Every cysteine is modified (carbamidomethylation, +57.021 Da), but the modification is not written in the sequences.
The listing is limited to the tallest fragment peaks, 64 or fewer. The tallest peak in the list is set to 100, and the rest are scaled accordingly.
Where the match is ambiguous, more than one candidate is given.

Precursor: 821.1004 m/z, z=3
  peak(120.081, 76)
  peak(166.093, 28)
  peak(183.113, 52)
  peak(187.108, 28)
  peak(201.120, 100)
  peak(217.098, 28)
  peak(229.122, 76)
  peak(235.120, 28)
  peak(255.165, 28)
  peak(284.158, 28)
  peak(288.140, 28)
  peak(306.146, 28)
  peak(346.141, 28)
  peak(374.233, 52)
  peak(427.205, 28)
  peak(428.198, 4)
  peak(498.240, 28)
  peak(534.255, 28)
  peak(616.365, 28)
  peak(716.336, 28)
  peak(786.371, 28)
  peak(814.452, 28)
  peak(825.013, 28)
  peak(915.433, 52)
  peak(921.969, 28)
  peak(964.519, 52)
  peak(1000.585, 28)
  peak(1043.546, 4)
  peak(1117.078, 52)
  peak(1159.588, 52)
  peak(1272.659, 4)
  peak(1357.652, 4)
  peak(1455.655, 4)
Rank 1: EVFSAVVSAAEVLGKNEDELVQK, 0.90
Chemical formula: C108H177N27O38; Cleavages seen: 7 of 22; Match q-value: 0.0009; Measured neutral mass: 2460.279 Da
Peak annotations: imm. F = 120.081; internal VS = 187.108; a2 = 201.120; b2 = 229.122; internal FSA = 306.146; y3 = 374.233; b5 = 534.255; y5 = 616.365; y18²⁺ = 964.519; y20²⁺ = 1043.546; y21²⁺ = 1117.078; y10 = 1159.588; y11 = 1272.659

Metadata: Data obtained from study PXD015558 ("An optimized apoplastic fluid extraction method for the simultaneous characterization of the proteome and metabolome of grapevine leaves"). Species of origin: Vitis vinifera. Sample conditions: material: leaf apoplastic fluid; extract: apoplastic proteins, methanol/ammonium acetate precipitated, in-gel trypsin digest. enzyme=trypsin. Measurements were performed with TripleTOF 6600 as the instrument.